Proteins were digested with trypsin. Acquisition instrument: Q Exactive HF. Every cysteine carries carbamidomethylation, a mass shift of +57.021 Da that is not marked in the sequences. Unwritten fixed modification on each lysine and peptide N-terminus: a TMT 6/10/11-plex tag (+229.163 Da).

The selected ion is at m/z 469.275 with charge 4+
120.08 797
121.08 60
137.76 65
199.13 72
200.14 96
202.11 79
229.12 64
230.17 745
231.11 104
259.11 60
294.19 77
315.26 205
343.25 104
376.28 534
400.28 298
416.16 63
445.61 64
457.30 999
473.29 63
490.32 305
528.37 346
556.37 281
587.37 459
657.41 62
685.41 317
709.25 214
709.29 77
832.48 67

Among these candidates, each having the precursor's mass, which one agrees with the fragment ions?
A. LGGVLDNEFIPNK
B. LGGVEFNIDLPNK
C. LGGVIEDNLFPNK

LGGVEFNIDLPNK, option B. Looking at matched b and y ions, we get 8 for A, 10 for B and 8 for C.

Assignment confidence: 99%
Fragment assignments:
- b3, 457.30
- imm F, 120.08
- cleaved tag, 230.17
- y1, 376.28
- y3, 587.37
- a4, 528.37
- b5, 685.41
- y2, 490.32
- b2, 400.28
- b4, 556.37
- a1, 315.26
- b1, 343.25
- y3(2+), 294.19
- b6, 832.48
- int. VE, 229.12
- y2-NH3, 473.29
- a5, 657.41